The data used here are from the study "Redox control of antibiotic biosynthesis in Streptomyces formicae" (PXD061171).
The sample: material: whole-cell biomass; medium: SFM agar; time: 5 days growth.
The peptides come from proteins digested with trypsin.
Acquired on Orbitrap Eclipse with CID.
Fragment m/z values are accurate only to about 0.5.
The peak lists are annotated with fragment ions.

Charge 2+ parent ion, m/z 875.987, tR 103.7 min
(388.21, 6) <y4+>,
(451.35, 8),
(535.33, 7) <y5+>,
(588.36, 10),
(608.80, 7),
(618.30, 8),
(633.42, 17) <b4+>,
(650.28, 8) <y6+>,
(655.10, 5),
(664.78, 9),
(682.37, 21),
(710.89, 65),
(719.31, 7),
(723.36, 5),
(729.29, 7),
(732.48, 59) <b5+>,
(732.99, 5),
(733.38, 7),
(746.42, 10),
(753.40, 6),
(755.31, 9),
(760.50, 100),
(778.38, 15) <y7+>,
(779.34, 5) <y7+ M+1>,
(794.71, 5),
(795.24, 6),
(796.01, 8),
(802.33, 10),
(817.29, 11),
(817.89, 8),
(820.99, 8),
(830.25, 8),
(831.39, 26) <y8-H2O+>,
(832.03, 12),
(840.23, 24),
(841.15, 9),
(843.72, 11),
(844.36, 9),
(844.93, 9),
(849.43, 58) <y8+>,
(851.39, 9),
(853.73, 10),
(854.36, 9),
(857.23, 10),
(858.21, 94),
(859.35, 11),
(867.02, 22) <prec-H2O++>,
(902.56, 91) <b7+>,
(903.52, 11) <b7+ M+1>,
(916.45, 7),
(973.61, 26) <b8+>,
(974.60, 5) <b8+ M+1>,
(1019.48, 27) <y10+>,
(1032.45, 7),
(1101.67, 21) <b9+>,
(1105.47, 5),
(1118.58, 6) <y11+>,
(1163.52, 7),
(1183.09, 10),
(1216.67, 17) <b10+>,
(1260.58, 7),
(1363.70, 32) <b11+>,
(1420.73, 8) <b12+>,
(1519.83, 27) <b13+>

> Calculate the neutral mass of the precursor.
1749.959 Da, obtained as 2 × (m/z − 1.00728).

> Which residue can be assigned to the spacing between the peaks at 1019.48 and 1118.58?
Taking the difference yields 99.10, in agreement with valine (V), residue mass 99.07.

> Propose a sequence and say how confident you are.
{"(+304.21)-ASGLVGIAQDFGVNV": "99%"}

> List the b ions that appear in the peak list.
b4, b5, b7, b8, b9, b10, b11, b12 and b13.

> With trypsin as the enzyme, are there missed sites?
No, none.

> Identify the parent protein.
TerD family protein (J4032_34510, A0ABY3WTD3), residues 177 to 191 (other genes whose proteins hold it: 1).

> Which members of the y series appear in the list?
y4, y5, y6, y7, y8, y10 and y11.